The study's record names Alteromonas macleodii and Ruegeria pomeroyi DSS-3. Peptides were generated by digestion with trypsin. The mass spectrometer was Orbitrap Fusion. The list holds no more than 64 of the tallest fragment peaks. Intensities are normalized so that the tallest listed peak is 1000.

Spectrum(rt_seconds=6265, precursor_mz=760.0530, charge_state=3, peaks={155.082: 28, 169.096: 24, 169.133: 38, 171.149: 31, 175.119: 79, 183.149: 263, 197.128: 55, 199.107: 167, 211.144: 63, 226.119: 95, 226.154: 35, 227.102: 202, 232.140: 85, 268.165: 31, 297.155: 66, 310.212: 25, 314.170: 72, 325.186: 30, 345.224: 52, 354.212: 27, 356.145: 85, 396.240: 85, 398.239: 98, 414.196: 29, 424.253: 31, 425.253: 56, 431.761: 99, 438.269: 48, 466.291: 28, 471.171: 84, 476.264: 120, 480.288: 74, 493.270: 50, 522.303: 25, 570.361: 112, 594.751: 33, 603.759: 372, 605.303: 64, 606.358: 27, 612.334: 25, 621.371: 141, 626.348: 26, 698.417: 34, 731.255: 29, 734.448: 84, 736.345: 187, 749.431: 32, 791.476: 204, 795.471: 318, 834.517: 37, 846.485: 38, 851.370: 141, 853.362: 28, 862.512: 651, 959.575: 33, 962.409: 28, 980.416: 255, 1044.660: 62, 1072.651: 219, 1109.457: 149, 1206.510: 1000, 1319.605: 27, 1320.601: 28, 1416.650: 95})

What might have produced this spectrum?
  KPQAPVIGAPIPEEDMEMLGR, confident

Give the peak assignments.
- 175.119: y1
- 232.140: y2
- 345.224: y3
- 476.264: y4
- 605.303: y5
- 736.345: y6
- 851.370: y7
- 980.416: y8
- 1109.457: y9
- 1206.510: y10
- 603.759: y10²⁺
- 1319.605: y11
- 1416.650: y12
- 226.154: b2
- 354.212: b3
- 425.253: b4
- 522.303: b5
- 621.371: b6
- 734.448: b7
- 791.476: b8
- 396.240: b8²⁺
- 862.512: b9
- 431.761: b9²⁺
- 959.575: b10
- 480.288: b10²⁺
- 1072.651: b11
- 962.409: y8-H2O
- 594.751: y10-H2O²⁺
- 169.096: b3-NH3²⁺
- 834.517: a9
- 1044.660: a11
- 169.133: PV-CO internal
- 183.149: PI-CO internal
- 197.128: PV internal
- 199.107: PE-CO internal
- 211.144: PI internal
- 226.119: PQ internal
- 227.102: PE internal
- 268.165: APV internal
- 297.155: PQA internal
- 310.212: PVI internal
- 356.145: PEE internal
- 438.269: PVIGA internal
- 471.171: PEED internal
- 606.358: PQAPVI internal
- 731.255: PEEDME internal
- 1320.601: y11+i
Looks chimeric with: VVDVQALAGDSVDNVPGAPGIGVK, charge 3, m/z 759.74; its peaks: b3 314.170, y6 570.361, b6 612.334, y8 698.417, y9 795.471